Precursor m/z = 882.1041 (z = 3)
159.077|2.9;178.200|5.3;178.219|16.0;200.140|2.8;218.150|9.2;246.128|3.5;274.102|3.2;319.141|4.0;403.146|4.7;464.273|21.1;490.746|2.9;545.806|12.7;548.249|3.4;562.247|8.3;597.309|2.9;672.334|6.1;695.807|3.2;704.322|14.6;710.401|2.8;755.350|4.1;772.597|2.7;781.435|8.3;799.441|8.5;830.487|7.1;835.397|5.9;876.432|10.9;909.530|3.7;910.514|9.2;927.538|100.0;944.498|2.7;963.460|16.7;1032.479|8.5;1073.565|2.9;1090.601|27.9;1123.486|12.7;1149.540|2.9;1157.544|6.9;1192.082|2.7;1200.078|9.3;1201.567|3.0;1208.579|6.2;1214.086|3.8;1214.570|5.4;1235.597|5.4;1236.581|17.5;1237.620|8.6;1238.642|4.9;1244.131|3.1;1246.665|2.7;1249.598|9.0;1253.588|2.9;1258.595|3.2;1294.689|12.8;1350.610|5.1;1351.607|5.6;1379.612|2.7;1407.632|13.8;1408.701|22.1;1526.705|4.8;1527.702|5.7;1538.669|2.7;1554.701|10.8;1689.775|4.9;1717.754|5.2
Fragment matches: 159.077 is b2 | 200.140 is y2-18 | 218.150 is y2 | 274.102 is b3 | 319.141 is internal NGF | 403.146 is b4 | 464.273 is y9^2 | 545.806 is y10^2 | 562.247 is b9^2 | 597.309 is internal PATRGN | 672.334 is b6 | 695.807 is b12-17^2 | 704.322 is b12^2 | 830.487 is y8 | 835.397 is b7 | 876.432 is precursor-17^3 | 909.530 is y9-18 | 910.514 is y9-17 | 927.538 is y9 | 963.460 is b8 | 1073.565 is y10-17 | 1090.601 is y10 | 1123.486 is b9 | 1157.544 is b20^2 | 1208.579 is a10 | 1214.086 is b21^2 | 1236.581 is b10 | 1249.598 is b22^2 | 1294.689 is y12 | 1350.610 is b11 | 1351.607 is b11 iso1 | 1407.632 is b12 | 1526.705 is a13 | 1527.702 is a13 iso1 | 1554.701 is b13 | 1689.775 is a14 | 1717.754 is b14
Rank 1: TGDEIRYQC[Carbamidomethyl]INGFYPATRGNIAK
Posterior probability: 99%
Chemical formula: C115H178N34O36S
Mass error: +1.5 ppm

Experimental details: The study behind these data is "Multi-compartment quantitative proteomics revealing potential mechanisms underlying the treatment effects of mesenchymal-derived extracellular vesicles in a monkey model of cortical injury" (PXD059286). Organism: Macaca mulatta. Aged female rhesus monkeys received a cortical injury to the hand area of primary motor cortex and were given intravenous vehicle (PBS) or mesenchymal stromal cell-derived extracellular vesicles; brain tissue, CSF and plasma proteomes were profiled over time. These runs are depleted plasma collected 14 days after injury, before the second infusion, from six monkeys. Experimental condition: material: depleted plasma; health: cortical injury of primary motor cortex; time: 14 days after injury (before second infusion). The digest was prepared with trypsin. Precursors were fragmented using HCD; instrument: Orbitrap Fusion Lumos.